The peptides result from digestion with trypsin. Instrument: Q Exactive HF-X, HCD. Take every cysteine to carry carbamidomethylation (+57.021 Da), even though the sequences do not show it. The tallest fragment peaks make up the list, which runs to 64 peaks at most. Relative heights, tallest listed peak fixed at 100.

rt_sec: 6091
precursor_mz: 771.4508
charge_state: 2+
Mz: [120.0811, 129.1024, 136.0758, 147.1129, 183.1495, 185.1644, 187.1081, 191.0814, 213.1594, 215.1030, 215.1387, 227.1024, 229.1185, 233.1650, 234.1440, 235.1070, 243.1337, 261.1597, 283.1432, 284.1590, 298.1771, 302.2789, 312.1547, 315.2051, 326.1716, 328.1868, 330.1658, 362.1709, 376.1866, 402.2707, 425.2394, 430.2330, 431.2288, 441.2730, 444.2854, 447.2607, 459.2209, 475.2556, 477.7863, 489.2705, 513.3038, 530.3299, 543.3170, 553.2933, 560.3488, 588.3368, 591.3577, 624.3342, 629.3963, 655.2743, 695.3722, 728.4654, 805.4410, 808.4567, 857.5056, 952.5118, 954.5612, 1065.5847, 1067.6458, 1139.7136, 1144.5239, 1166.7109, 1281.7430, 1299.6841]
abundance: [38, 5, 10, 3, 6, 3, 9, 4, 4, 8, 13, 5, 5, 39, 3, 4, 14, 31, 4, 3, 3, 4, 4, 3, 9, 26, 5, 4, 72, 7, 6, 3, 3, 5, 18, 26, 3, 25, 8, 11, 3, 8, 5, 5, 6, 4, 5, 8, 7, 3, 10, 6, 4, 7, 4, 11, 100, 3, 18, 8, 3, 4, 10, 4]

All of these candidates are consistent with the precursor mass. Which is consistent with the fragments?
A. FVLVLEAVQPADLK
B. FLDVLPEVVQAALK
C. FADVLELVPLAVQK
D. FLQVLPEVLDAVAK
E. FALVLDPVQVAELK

Choose B, FLDVLPEVVQAALK. b and y ions matched: 2 for A, 15 for B, 1 for C, 3 for D and 1 for E.

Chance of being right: 0.99
Fragment assignments:
| m/z | ion |
|---|---|
| 120.0811 | F immonium |
| 129.1024 | y1-H2O |
| 147.1129 | y1 |
| 185.1644 | internal VL-CO |
| 187.1081 | internal DV-CO |
| 213.1594 | internal VL |
| 215.1030 | internal DV |
| 227.1024 | internal PE |
| 229.1185 | internal LD |
| 233.1650 | a2 |
| 261.1597 | b2 |
| 326.1716 | internal PEV |
| 328.1868 | internal LDV |
| 376.1866 | b3 |
| 402.2707 | y4 |
| 425.2394 | internal DVLP |
| 441.2730 | internal LDVL |
| 447.2607 | a4 |
| 475.2556 | b4 |
| 477.7863 | y9^2 |
| 513.3038 | y5-NH3 |
| 530.3299 | y5 |
| 588.3368 | b5 |
| 624.3342 | internal PEVVQA |
| 629.3963 | y6 |
| 728.4654 | y7 |
| 857.5056 | y8 |
| 954.5612 | y9 |
| 1067.6458 | y10 |
| 1166.7109 | y11 |
| 1281.7430 | y12 |